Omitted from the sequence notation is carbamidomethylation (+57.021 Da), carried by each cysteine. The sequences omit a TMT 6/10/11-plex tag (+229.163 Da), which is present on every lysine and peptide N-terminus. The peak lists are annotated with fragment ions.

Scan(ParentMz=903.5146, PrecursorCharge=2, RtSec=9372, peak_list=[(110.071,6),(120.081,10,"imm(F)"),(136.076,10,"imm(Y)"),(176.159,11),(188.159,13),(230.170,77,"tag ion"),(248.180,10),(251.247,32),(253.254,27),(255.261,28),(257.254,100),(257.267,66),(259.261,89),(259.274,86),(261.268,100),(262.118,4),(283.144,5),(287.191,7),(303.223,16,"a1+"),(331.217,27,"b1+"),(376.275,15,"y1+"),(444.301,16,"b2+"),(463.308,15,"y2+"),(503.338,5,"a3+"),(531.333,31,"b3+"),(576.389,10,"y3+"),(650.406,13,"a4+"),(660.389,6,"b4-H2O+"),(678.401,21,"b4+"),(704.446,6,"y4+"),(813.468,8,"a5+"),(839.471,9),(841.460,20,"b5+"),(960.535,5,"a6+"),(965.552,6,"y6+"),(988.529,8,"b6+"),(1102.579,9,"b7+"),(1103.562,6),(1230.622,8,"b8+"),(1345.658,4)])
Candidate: TLSFYFNQLSK - confident, 99%
Elemental formula: C80[13C]8H134N16[15N]2O22
Error: +1.0 ppm
Protein match: CD109 antigen (MGAL_10B063223, A0A8B6BTN2)
Taxon: Mytilus galloprovincialis
Observed mass: 1805.015 Da
Residues the ladder does not order: none

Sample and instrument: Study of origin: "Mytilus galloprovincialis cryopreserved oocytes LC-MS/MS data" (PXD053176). The sample is from Mytilus galloprovincialis. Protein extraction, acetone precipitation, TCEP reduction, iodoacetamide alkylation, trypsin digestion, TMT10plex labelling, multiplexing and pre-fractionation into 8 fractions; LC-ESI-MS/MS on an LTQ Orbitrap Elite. The sample: material: oocytes; multiplexed conditions: seawater control, DMSO 1.5 M, ethylene glycol 1.5 M, each cryoprotectant with flash freezing or monitored slow freezing; fraction: 8. Proteolytic enzyme: trypsin. Instrument: LTQ Orbitrap Elite.